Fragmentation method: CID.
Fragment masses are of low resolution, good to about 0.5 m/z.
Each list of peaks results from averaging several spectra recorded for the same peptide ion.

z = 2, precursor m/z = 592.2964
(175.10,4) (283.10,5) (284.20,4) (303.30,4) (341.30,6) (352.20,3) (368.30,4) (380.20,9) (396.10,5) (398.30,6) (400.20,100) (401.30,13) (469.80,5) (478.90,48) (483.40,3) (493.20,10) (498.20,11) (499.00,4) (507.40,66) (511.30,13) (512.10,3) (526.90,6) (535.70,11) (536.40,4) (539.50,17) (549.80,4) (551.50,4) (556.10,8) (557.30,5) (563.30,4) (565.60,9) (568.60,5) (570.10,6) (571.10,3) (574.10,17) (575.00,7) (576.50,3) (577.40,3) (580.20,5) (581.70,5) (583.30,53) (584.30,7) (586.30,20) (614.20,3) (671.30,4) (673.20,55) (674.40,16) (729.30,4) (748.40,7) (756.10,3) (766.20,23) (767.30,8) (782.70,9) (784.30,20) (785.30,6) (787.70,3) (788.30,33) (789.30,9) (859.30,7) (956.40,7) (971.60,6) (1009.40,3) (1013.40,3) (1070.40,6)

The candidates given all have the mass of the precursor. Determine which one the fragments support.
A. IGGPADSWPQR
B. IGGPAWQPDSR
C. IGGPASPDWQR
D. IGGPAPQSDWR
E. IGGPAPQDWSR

The answer is IGGPADSWPQR, option A.

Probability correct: 99%
Peaks accounted for: 175.10: y1 | 396.10: b5 | 400.20: y3 | 401.30: y3 iso1 | 478.90: y8++ | 493.20: b6-H2O | 498.20: y9-H2O++ | 507.40: y9++ | 511.30: b6 | 535.70: y10++ | 580.20: b7-H2O | 583.30: parent-H2O++ | 586.30: y4 | 673.20: y5 | 766.20: b8-H2O | 767.30: b8-H2O iso1 | 784.30: b8 | 785.30: b8 iso1 | 788.30: y6 | 789.30: y6 iso1 | 859.30: y7 | 956.40: y8 | 1009.40: b10 | 1013.40: y9 | 1070.40: y10